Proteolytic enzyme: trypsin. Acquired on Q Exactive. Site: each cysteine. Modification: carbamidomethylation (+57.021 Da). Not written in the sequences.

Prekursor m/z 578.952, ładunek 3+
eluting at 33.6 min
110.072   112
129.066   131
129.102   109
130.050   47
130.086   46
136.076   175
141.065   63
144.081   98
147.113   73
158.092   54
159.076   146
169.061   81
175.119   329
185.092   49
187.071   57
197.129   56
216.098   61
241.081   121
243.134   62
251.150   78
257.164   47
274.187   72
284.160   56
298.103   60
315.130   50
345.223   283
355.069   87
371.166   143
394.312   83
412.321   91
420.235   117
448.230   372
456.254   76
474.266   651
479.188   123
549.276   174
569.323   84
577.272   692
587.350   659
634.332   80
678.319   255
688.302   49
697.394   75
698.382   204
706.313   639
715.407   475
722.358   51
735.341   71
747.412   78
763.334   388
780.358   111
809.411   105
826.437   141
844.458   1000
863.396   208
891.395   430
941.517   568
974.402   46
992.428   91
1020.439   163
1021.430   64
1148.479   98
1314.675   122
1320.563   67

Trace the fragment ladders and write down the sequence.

A neutral mass of 1733.834 Da follows from the precursor at m/z 578.952 with charge 3+.

With water plus a proton (19.018) as the starting point, the y ladder from the C-terminus reads:
y1 175.119: +156.101 = R
y2 274.187: +99.068 = V
y3 345.223: +71.036 = A
y4 474.266: +129.043 = E
y5 587.350: +113.084 = L/I
y6 715.407: +128.057 = Q
y7 844.458: +129.051 = E
Going from the last y ion to the whole peptide (MH+): 890.38 = an unassigned stretch

The b ladder begins at 1.007 (a proton) and is read from the N-terminus:
b? 448.230: +447.223 = an unassigned stretch
b? 577.272: +129.042 = E
b? 706.313: +129.041 = E
b? 763.334: +57.021 = G
b? 891.395: +128.061 = Q
b? 1020.439: +129.044 = E

Combined: [447.223 Da]EEGQEQLEAVR. These steps give only the mass of each gap. Read L as L or I.

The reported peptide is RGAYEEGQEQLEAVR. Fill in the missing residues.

- RGAY: calculated 447.223, observed 447.223
Its calculated mass is 1733.833 Da, and the precursor gives 1733.834.

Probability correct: 99%
Annotation:
* 129.066 = internal GA
* 136.076 = imm(Y)
* 158.092 = y1-NH3+
* 159.076 = internal EG-CO
* 169.061 = internal EG-H2O
* 175.119 = y1+
* 187.071 = internal EG
* 243.134 = internal LE
* 257.164 = y2-NH3+
* 274.187 = y2+
* 315.130 = internal EGQ
* 345.223 = y3+
* 420.235 = a4+
* 448.230 = b4+
* 456.254 = y4-H2O+
* 474.266 = y4+
* 549.276 = a5+
* 577.272 = b5+
* 587.350 = y5+
* 678.319 = a6+
* 688.302 = b6-H2O+
* 697.394 = y6-H2O+
* 698.382 = y6-NH3+
* 706.313 = b6+
* 715.407 = y6+
* 735.341 = a7+
* 763.334 = b7+
* 826.437 = y7-H2O+
* 844.458 = y7+
* 863.396 = a8+
* 891.395 = b8+
* 1020.439 = b9+